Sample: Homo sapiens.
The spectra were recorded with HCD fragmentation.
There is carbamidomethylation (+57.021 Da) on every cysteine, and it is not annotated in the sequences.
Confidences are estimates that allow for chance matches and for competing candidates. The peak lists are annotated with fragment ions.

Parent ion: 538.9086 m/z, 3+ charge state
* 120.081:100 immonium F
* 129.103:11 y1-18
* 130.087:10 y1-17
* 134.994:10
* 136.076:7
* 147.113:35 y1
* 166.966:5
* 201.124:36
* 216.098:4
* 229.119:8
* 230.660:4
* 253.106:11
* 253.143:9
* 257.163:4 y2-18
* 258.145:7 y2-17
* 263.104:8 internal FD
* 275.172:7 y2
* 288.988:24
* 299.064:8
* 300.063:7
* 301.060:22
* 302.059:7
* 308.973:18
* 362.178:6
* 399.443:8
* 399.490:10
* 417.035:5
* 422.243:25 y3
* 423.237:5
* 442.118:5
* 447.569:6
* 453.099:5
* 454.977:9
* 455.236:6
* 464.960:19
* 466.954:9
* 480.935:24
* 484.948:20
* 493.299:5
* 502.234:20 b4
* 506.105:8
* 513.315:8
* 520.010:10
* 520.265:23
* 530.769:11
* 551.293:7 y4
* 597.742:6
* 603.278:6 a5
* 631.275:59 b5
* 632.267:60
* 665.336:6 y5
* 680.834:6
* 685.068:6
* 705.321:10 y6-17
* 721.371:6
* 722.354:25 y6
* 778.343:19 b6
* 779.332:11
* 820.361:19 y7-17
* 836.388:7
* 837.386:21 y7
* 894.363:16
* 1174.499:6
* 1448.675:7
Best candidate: FPQEEFDGNQ(deam)FQK
Match confidence: 0.90
Also possible: FPQEEFDGN(deam)QFQK, probability 0.10
Modifications: deamidation on Q10 | Calculated monoisotopic mass: 1613.6998 Da | Precursor mass error: +2.6 ppm | Cleavages seen: 9 of 12 | Neutral mass: 1613.704 Da | Stretches of unproven order: F1-E4